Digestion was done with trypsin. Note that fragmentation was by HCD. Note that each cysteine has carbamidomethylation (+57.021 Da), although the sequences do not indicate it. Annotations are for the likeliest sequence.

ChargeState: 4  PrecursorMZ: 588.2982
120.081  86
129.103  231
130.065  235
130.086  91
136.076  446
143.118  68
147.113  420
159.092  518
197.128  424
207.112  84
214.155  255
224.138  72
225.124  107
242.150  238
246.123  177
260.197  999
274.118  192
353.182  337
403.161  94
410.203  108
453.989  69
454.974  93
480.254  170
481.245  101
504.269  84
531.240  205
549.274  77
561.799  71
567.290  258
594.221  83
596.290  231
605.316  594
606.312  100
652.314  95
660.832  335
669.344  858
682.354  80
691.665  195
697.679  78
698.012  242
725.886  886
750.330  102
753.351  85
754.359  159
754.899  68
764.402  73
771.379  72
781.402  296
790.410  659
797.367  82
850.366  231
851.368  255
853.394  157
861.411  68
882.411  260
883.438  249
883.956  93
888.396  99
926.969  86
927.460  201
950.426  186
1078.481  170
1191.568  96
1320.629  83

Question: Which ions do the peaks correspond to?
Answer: y1 at 147.113, y2 at 260.197, y4 at 504.269, y9^2 at 561.799, y10^2 at 605.316, y11^2 at 669.344, y12^2 at 725.886, y13^2 at 790.410, y14^2 at 883.438, y15^2 at 926.969, b2 at 242.150, b7 at 771.379, y1-18 at 129.103, y1-17 at 130.086, y11-17^2 at 660.832, y13-18^2 at 781.402, b2-18 at 224.138, b2-17 at 225.124, b3-17 at 353.182, b4-17 at 410.203, b5-18 at 480.254, b5-17 at 481.245, b6-18 at 567.290, b7-17 at 754.359, b8-18 at 882.411, a2 at 214.155, int SW-28 at 246.123, int SW at 274.118, int SWE at 403.161, imm(W) at 159.092

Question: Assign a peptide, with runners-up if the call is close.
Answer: QLQGASWELQSLRPHDEDIK
Confidence in the match: high
Next best: none close

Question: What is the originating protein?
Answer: Zinc finger protein 396 (ZNF396, Q96N95), residues 173 to 192.

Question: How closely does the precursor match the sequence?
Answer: The computed m/z is 588.3001; the error is therefore -3.2 ppm.

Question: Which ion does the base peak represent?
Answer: Peak at m/z 260.197, assigned y2: the last 2 residues (IK), charge 1+.

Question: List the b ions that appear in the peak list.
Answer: b2 and b7.